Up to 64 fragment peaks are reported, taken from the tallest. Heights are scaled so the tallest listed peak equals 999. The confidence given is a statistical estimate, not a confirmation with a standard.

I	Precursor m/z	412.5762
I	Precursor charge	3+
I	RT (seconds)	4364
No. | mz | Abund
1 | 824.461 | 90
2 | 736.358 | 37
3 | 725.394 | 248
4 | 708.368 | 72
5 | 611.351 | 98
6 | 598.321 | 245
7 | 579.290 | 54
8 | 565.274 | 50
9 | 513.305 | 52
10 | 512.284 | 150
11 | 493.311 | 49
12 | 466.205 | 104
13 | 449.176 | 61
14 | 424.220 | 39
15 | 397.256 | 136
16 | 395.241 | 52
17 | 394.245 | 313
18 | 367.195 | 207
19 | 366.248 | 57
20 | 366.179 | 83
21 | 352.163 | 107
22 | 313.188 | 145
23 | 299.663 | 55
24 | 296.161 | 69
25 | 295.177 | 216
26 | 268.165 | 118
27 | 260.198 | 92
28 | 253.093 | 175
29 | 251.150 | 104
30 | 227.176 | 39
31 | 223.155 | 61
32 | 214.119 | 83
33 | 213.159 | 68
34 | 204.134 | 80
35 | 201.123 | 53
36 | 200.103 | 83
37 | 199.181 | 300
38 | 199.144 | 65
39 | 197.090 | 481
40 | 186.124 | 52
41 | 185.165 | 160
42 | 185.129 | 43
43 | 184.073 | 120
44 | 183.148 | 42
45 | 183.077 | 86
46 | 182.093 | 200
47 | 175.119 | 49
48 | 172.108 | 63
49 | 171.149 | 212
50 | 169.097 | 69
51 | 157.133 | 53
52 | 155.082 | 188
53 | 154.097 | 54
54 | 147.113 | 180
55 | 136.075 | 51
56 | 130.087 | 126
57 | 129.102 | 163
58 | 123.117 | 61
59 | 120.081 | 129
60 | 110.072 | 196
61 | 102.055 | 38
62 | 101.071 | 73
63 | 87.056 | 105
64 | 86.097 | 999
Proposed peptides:
- QAIVVNVDHIK, 99%
Modified residues: none
Explained intensity: 66%
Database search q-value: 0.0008
Observed mass: 1234.707 Da
Identified fragments:
86.097 → imm. L/I
87.056 → imm. N
101.071 → a1
110.072 → imm. H
129.102 → y1-H2O
130.087 → y1-NH3
147.113 → y1
157.133 → int(AI-CO)
171.149 → int(VV-CO)
172.108 → a2
182.093 → b2-H2O
183.077 → b2-NH3
185.129 → int(AI)
185.165 → int(IV-CO)
186.124 → int(VN-CO)
199.144 → int(VV)
200.103 → b2
213.159 → int(IV)
214.119 → int(VN)
223.155 → int(HI-CO)
251.150 → int(HI)
253.093 → int(DH)
260.198 → y2
295.177 → b3-H2O
296.161 → b3-NH3
313.188 → b3
352.163 → int(VDH)
366.179 → int(DHI)
394.245 → b4-H2O
397.256 → y3
466.205 → int(NVDH)
493.311 → b5-H2O
512.284 → y4
611.351 → y5
708.368 → y6-NH3
725.394 → y6
824.461 → y7

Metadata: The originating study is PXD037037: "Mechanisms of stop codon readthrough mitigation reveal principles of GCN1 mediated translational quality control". Organisms in this study: Caenorhabditis elegans and Homo sapiens. The proteins underwent trypsin digestion. The measurements used Q Exactive HF as the mass spectrometer and HCD for fragmentation.